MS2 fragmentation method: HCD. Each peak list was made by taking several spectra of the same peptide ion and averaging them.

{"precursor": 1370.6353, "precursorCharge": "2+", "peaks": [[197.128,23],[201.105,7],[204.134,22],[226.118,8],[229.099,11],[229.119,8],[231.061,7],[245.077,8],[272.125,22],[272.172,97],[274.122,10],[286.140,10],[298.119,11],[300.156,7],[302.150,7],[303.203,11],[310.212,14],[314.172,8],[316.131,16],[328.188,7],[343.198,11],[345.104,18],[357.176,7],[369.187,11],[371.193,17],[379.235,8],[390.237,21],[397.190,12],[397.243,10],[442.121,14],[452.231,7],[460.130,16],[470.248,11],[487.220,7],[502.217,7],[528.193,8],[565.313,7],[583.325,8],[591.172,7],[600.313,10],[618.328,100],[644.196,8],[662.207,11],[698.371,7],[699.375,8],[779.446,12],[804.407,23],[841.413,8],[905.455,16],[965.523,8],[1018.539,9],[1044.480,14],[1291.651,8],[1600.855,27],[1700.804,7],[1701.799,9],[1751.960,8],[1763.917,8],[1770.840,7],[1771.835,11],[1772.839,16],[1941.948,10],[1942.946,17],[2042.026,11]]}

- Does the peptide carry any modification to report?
  No.

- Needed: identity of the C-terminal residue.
  It is lysine (K).

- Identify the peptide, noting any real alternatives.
  DDGGDMADSLYPVLSWLTWPMSVGK
Posterior probability: 99%
Alternatives: -

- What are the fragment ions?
  y2 204.134
y3 303.203
y4 390.237
y6 618.328
y7 804.407
y8 905.455
y9 1018.539
y11 1291.651
y14 1600.855
y15 1763.917
b2 231.061
b4 345.104
b5 460.130
b6 591.172
b7 662.207
y6-H2O 600.313
b5-H2O 442.121
b7-H2O 644.196
PMS-H2O internal 298.119
PVL internal 310.212
PMS internal 316.131
PVLS internal 397.243
WPMS internal 502.217
PVLSW internal 583.325

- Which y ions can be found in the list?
  y2, y3, y4, y6, y7, y8, y9, y11, y14 and y15.

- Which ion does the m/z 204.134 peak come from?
  Identity of m/z 204.134: y2 - the last 2 residues (GK), charge 1+.

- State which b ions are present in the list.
  b2, b4, b5, b6 and b7.

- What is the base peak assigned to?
  m/z 618.328 is assigned as y6, that is, the last 6 residues (PMSVGK), charge 1+.